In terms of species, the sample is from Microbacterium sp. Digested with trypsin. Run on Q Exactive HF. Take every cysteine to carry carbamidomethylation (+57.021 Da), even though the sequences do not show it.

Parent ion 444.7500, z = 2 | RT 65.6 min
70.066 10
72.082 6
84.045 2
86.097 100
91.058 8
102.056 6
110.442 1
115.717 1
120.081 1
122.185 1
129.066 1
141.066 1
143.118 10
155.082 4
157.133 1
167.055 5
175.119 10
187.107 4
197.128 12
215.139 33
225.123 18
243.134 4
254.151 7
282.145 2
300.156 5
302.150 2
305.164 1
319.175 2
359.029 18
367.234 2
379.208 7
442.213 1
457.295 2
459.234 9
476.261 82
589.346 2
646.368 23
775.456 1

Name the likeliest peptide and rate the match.
ELGLPGFR (prob. 99%)

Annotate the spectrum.
86.10  L/I immonium
476.26  y4
215.14  a2
646.37  y6
225.12  b2-H2O
175.12  y1
70.07  P immonium
459.23  y4-NH3
379.21  y3
102.06  a1
300.16  b3
243.13  b2
155.08  PG internal
302.15  PGF internal
282.15  b3-H2O
84.05  E-H2O immonium
589.35  y5
120.08  F immonium
305.16  y2-NH3

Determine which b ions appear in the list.
b2 and b3.

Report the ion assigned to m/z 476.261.
mz=476.261; ion=y4; description=the last 4 residues (PGFR), charge 1+

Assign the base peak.
You are looking at L/I immonium at m/z 86.097, which corresponds to the immonium ion of leucine or isoleucine.

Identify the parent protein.
Probable dual-specificity RNA methyltransferase RlmN (rlmN, A0A4Y4BAH4, Microbacterium maritypicum), residues 83 to 90; it is shared, with other genes numbering 1.